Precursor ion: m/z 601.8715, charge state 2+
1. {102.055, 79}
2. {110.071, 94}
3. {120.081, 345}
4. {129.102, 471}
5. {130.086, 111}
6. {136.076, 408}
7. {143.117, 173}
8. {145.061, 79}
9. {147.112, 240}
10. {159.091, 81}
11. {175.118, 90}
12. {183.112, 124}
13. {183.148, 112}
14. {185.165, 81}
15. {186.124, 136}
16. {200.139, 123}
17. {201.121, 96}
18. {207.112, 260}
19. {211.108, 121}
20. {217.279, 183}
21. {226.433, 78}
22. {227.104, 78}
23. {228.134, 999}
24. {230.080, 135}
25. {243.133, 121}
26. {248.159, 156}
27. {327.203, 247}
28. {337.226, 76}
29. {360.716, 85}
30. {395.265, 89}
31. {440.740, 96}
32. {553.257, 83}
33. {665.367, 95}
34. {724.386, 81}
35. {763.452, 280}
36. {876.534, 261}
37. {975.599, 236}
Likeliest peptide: INVLTTSLLTK
Reliability: 0.99
Mods: none; Calculated monoisotopic mass: 1201.7282 Da; Precursor error: +0.2 ppm; Matched intensity: 52%; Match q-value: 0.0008; Source protein: Uncharacterized protein (H312_01878, A0A059F0M3); Location: 155-165; Protein's organism: Anncaliia algerae; Measured neutral mass: 1201.728 Da; Order not fixed by the main ion series: I1-N2, T5-L9
Peak identities:
* 228.134 = b2
* 129.102 = y1-H2O
* 763.452 = y7
* 876.534 = y8
* 327.203 = b3
* 147.112 = y1
* 975.599 = y9
* 248.159 = y2
* 183.112 = SL-H2O internal
* 200.139 = a2
* 211.108 = b2-NH3
* 130.086 = y1-NH3
* 201.121 = SL internal

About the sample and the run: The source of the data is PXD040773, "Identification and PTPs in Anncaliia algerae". In terms of species, the sample is from Anncaliia algerae. Conditions of this sample: material: purified polar tubes from germinated spores; extract: total extract: 2.5% SDS with 100 mM DTT. The peptides come from proteins digested with trypsin. The measurements used Q Exactive HF as the mass spectrometer and HCD for fragmentation.